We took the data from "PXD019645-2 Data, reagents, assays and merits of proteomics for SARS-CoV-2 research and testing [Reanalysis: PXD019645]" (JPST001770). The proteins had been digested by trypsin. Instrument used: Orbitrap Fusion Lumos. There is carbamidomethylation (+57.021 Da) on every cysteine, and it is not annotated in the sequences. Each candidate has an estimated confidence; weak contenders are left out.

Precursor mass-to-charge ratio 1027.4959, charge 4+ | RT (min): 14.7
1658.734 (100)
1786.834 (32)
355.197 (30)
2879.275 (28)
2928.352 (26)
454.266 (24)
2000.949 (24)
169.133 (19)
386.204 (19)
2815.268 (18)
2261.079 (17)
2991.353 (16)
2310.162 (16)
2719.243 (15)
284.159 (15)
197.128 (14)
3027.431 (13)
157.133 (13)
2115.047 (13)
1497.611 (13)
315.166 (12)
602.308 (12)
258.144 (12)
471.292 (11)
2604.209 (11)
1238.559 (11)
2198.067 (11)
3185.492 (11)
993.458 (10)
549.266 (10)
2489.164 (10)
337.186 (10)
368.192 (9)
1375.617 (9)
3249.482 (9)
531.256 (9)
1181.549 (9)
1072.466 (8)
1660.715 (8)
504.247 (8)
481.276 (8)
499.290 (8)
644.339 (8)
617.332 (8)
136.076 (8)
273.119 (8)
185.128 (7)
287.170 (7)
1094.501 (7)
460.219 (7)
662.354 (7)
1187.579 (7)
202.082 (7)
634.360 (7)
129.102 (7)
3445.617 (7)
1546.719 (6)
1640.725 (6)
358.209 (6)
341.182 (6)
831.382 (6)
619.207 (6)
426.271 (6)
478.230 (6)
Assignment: ALSGGLYPVSAVLCDDDIM(ox)LTIKPGEHGSTYGGNPLGCR
Estimated confidence: high, 99%
Competing matches: nothing close
Mods: oxidation on M19
Error: -0.1 ppm
Neutral mass: 4105.954 Da
Order not fixed by the main ion series: A1-L2, S3-G5, P8-V9, S10-L13, M19-L20, T21-I22, P24-E26, Y31-N34, P35-R39
Ions assigned: 136.076 imm Y; 157.133 a2; 169.133 internal PV-CO; 185.128 b2; 197.128 internal PV; 202.082 internal SGG; 258.144 internal LSG; 284.159 internal PVS; 315.166 internal LSGG; 355.197 internal PVSA; 358.209 a5; 368.192 b5-H2O; 386.204 b5; 454.266 internal PVSAV; 471.292 a6; 481.276 b6-H2O; 499.290 b6; 602.308 y5; 634.360 a7; 644.339 b7-H2O; 662.354 b7; 993.458 y9; 1094.501 y10; 1181.549 y11; 1187.579 y22²⁺; 1238.559 y12; 1375.617 y13; 1640.725 y16-H2O; 1658.734 y16; 1786.834 y17; 2000.949 y19; 2261.079 y21; 2310.162 y22-CH4SO; 2489.164 y23; 2604.209 y24; 2719.243 y25; 2815.268 y26-CH4SO; 2879.275 y26; 2928.352 y27-CH4SO; 3027.431 y28-CH4SO; 3185.492 y30-CH4SO; 3249.482 y30; 3445.617 y32